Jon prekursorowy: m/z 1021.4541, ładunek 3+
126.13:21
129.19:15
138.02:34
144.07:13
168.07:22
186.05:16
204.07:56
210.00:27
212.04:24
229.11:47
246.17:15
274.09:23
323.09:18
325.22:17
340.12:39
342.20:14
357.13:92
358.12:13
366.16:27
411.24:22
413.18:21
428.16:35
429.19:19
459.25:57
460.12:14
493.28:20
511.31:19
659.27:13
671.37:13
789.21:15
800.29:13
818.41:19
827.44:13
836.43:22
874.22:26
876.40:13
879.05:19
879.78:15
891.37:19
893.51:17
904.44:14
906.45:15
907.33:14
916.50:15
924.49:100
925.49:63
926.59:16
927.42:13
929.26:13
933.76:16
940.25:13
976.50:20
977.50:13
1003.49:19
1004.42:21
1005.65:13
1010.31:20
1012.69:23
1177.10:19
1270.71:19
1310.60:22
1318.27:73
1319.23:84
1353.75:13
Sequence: NNQAPGEEEEEEEEATNTHPPASLPSQK
Posterior probability: 0.90
Mods: none | Chemical formula: C125H192N36O54 | Calculated mass: 3061.3385 Da | Error: +0.7 ppm | Explained intensity: 43% | Bond coverage: 8 of 27 | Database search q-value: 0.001 | Taxon: Homo sapiens | Termini: one end was not made by the enzyme
Interpreted peaks: 138.02 [y2²⁺ +QK]; 459.25 [y4 +PS]; 659.27 [y6 +SL]; 827.44 [y8 +PA]; 924.49 [y9 +P]; 1318.27 [y24²⁺]; 879.05 [y24³⁺]; 1353.75 [y25²⁺ +A]; 229.11 [b2 +NN]; 357.13 [b3 +Q]; 428.16 [b4 +A]; 906.45 [y9-H2O]; 212.04 [b2-NH3]; 340.12 [b3-NH3]; 411.24 [b4-NH3]; 358.12 [b3 iso1]; 460.12 [y4 iso1]; 925.49 [y9 iso1]

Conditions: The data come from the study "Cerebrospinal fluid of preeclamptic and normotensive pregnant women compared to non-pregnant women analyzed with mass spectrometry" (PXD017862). The origin of the sample is Homo sapiens. Protein digestion was performed with trypsin. The spectra come from Orbitrap Fusion Lumos, and fragmentation was by HCD. Low-resolution MS/MS; allow 0.5 m/z on fragment masses.